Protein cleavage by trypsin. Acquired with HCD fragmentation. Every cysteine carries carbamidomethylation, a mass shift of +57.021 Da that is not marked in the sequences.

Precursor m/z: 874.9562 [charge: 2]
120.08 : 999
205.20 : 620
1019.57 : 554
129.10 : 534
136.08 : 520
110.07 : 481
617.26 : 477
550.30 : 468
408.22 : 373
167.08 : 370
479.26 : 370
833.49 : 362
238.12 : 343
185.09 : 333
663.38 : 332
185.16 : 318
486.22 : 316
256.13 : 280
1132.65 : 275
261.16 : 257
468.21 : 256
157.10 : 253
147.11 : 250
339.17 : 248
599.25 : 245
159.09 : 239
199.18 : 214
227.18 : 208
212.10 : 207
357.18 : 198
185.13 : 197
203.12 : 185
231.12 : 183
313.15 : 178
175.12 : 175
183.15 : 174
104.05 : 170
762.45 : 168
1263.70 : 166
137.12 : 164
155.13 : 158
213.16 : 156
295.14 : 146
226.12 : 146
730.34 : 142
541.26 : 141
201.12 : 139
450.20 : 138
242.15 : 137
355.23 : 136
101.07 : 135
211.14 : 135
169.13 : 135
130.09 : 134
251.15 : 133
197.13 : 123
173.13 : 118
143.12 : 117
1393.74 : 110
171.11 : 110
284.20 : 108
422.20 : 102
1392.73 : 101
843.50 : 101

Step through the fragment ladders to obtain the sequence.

Precursor m/z 874.9562 at 2+ works out to 1747.898 Da neutral mass.

Series: y; read from: C-terminus; start: water plus a proton (19.018):
y1 147.11: +128.09 = K
y2 261.16: +114.05 = N
y3 408.22: +147.06 = F
y4 479.26: +71.04 = A
y5 550.30: +71.04 = A
y6 663.38: +113.08 = L/I
y7 762.45: +99.07 = V
y8 833.49: +71.04 = A
y9 1019.57: +186.08 = W
y10 1132.65: +113.08 = L/I
y11 1263.70: +131.05 = M
y12 1392.73: +129.03 = E
From the last y ion to the intact peptide (MH+): 356.18 = an open gap

From the N-terminus, the b series, with one proton (1.007) as its origin:
b2 185.09: +184.08 = tentatively P + S, order unknown
b3 256.13: +71.04 = A
b4 357.18: +101.05 = T
b5 486.22: +129.04 = E
b6 617.26: +131.04 = M
b7 730.34: +113.08 = L/I

So far the sequence reads <184.08>ATEMLWAVLAAFNK, with masses in place of the unread parts. L = Leu or Ile.

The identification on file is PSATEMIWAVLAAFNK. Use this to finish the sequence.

184.08 = PS (calculated 184.085)
Total: 1747.897 Da calculated, 1747.898 Da from the precursor.

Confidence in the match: very high
Fragment annotation: immonium F 120.08, y9 1019.57, y1-18 129.10, b6 617.26, y5 550.30, y3 408.22, b2-18 167.08, y4 479.26, y8 833.49, b3-18 238.12, b2 185.09, y6 663.38, internal VL-28 185.16, b5 486.22, b3 256.13, y10 1132.65, y2 261.16, b5-18 468.21, a2 157.10, y1 147.11, b4-18 339.17, b6-18 599.25, immonium W 159.09, b4 357.18, internal LA 185.13, immonium M 104.05, y7 762.45, y11 1263.70, internal VL 213.16, b7 730.34, internal AVLA 355.23, y1-17 130.09, internal AV-28 143.12, y12 13C 1393.74, internal AV 171.11, internal AVL 284.20, y12 1392.73